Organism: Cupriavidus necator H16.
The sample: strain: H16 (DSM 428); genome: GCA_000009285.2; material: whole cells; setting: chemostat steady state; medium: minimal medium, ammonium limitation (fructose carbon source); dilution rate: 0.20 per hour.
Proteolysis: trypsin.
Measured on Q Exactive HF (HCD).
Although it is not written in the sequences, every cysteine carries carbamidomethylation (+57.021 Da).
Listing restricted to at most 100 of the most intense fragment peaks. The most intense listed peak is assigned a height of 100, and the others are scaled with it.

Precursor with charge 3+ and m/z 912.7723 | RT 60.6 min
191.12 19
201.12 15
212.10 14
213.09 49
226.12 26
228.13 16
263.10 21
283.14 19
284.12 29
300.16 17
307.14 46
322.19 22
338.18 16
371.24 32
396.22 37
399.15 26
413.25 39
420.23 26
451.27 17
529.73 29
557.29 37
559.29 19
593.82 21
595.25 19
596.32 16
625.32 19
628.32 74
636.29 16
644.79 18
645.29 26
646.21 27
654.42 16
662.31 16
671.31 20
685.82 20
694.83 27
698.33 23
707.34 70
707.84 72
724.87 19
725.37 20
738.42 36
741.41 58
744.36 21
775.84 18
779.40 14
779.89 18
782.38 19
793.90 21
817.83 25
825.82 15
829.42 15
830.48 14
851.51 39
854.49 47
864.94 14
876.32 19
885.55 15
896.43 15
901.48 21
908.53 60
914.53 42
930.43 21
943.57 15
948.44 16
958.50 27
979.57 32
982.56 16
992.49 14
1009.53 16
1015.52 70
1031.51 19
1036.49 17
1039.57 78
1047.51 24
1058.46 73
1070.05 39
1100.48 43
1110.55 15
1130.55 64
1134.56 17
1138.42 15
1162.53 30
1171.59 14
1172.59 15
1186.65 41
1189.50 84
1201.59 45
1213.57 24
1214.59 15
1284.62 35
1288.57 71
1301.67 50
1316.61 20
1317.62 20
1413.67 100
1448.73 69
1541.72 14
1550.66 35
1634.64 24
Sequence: KVGQPDCGTDMVFDFGQLIAHICK
Probability correct: 99%
Modifications: only the fixed ones | Formula: C119H186N32O36S3 | Calculated monoisotopic mass: 2735.2870 Da | Explained intensity: 39% | Bond coverage: 15 of 23 | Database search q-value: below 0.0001 | Taxon: Cupriavidus necator
Annotated peaks: 283.14 = internal-GQP, 307.14 = y2, 322.19 = internal-IAH, 396.22 = b4-NH3, 413.25 = b4, 420.23 = y3, 529.73 = b10 2+, 557.29 = y4, 593.82 = y10 2+, 595.25 = b11 2+, 625.32 = b6, 628.32 = y5, 644.79 = b12 2+, 645.29 = b12 2+ M+1, 646.21 = internal-PDCGTD, 724.87 = y12 2+, 725.37 = y12 2+ M+1, 741.41 = y6, 775.84 = b14 2+, 854.49 = y7, 982.56 = y8, 1039.57 = y9, 1058.46 = b10, 1162.53 = y20 2+, 1186.65 = y10, 1189.50 = b11, 1288.57 = b12, 1301.67 = y11, 1448.73 = y12, 1550.66 = b14